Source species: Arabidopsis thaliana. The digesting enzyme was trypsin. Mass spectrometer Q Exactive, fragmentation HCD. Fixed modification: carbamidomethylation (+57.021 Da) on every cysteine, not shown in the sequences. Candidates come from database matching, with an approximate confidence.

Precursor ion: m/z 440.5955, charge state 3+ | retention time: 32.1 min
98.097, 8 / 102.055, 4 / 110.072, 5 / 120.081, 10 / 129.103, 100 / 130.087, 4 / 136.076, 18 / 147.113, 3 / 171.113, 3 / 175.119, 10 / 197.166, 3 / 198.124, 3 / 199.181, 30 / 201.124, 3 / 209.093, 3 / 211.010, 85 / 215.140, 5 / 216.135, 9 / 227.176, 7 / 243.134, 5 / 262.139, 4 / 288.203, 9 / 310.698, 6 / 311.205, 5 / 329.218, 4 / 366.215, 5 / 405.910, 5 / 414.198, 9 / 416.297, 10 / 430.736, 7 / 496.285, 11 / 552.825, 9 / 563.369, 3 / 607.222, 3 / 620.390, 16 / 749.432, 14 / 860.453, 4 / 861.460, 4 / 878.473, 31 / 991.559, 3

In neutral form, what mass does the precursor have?
That works out to 1318.765 Da: (m/z − 1.00728) × 3.

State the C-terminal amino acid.
Residue: arginine (R).

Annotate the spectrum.
102.055,imm E
120.081,imm F
175.119,y1
198.124,b2-H2O
216.135,b2
288.203,y2
310.698,y5++
311.205,b3-H2O
329.218,b3
366.215,y6-H2O++
416.297,y3
430.736,y7-H2O++
496.285,y8++
552.825,y9++
563.369,y4
620.390,y5
749.432,y6
878.473,y7
991.559,y8

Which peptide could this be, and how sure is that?
SKLIEEGFKIR (confidence 0.99)